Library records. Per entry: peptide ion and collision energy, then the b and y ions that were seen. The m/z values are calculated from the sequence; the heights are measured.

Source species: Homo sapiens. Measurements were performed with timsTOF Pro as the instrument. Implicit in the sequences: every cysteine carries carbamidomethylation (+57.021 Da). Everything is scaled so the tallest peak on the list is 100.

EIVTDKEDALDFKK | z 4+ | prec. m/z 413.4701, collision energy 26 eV
422.276; 100 y3
325.697; 94 y5^2+
275.208; 68 y2
547.298; 65 y9^2+
604.812; 63 y10^2+
483.251; 58 y8^2+
650.387; 57 y5
537.303; 54 y4
655.335; 49 y11^2+
686.372; 42 b6
721.424; 39 y6
836.451; 37 y7
965.494; 36 y8

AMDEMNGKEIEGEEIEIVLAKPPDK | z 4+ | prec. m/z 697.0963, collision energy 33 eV
584.340; 100 y5
903.382; 69 b16^2+
655.377; 62 y6
867.530; 59 y8
692.238; 53 b6
578.195; 46 b5
456.245; 40 y4
384.734; 34 y7^2+
768.461; 29 y7
1109.656; 27 y10

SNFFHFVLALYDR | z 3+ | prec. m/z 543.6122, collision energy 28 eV
567.309; 100 y9^2+
849.483; 98 y7
566.293; 86 y4
633.278; 72 b5
714.377; 63 y11^2+
780.346; 53 b6
996.551; 34 y8
637.330; 22 y5
453.209; 12 y3

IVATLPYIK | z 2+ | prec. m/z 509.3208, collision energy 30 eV
520.313; 100 y4
805.482; 51 y7
633.397; 16 y5
734.445; 14 y6
904.550; 12 y8
260.197; 4 y2
213.160; 4 b2
423.260; 4 y3
284.197; 2 b3
498.329; 2 b5
385.245; 1 b4
595.381; 1 b6
758.445; 1 b7

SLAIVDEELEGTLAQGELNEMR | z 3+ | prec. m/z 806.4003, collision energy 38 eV
848.393; 100 y7
549.245; 88 y4
272.160; 82 b3
662.329; 76 y5
435.202; 73 y3
488.729; 65 y8^2+
791.372; 64 y6
1109.039; 61 y20^2+
970.509; 60 b9
967.444; 58 y17^2+
484.313; 53 b5
976.452; 50 y8
385.245; 49 b4
1047.489; 49 y9
1160.573; 46 y10
1257.621; 37 b12
1318.642; 37 y12
599.340; 36 b6
728.383; 33 b7
857.425; 33 b8
845.409; 29 y15^2+

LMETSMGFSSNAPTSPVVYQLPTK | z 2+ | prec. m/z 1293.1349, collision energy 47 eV
458.297; 100 y4
693.295; 64 b6
749.419; 57 y6
345.213; 55 y3
848.488; 12 y7

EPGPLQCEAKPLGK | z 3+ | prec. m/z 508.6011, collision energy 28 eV
572.313; 100 y10^2+
414.271; 77 y4
451.742; 69 y8^2+
515.771; 61 y9^2+
204.134; 51 y2
620.840; 44 y11^2+
1030.535; 43 y9
317.218; 42 y3
613.403; 35 y6
649.350; 35 y12^2+
542.366; 32 y5
622.320; 27 b6
742.446; 27 y7
902.476; 26 y8
911.393; 23 b8
1143.619; 16 y10